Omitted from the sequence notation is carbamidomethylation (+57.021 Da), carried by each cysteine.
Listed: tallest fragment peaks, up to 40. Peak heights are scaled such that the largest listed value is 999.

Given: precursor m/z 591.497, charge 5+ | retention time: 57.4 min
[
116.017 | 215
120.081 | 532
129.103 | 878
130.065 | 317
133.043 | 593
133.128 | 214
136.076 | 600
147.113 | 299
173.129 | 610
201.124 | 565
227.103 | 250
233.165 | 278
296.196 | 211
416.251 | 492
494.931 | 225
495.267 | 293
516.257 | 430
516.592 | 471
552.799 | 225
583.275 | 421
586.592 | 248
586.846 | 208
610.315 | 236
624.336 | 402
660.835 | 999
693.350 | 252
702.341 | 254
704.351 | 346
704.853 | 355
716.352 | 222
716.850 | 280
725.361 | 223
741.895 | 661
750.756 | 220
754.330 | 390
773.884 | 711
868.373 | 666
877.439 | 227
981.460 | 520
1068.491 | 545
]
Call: KLSSPSNYKLECPETDCEKGWALLK
Confidence in the match: good, 90%
Chemical formula: C129H205N33O42S2; Intensity explained: 50%; Bond coverage: 9 of 24; Protein's organism: Homo sapiens; Precursor neutral mass: 2952.449 Da
Explained peaks:
y11^2: 660.835
y1-H2O: 129.103
y13^2: 773.884
imm(Y): 136.076
imm(C(cam)): 133.043
b4: 416.251
y13^3 13C: 516.592
y13^3: 516.257
b11^2: 624.336
b12^2 13C: 704.853
b12^2: 704.351
y1: 147.113
y12-NH3^2: 716.850
y10^2: 610.315
b8: 877.439
y9^2: 552.799
y12^2: 725.361
y12-H2O^2: 716.352

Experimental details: Taxon: Homo sapiens. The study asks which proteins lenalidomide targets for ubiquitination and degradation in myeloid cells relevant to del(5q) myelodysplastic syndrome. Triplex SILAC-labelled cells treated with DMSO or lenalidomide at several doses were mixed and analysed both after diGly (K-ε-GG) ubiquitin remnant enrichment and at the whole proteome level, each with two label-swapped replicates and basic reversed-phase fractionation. Sample details: extract: whole proteome; method: triplex SILAC (light/medium/heavy), basic reversed-phase fractionation, Q Exactive; silac mix: light DMSO, medium lenalidomide 1 uM, heavy lenalidomide 10 uM; fraction: 10. Proteins were cut into peptides with trypsin. Fragmentation = HCD.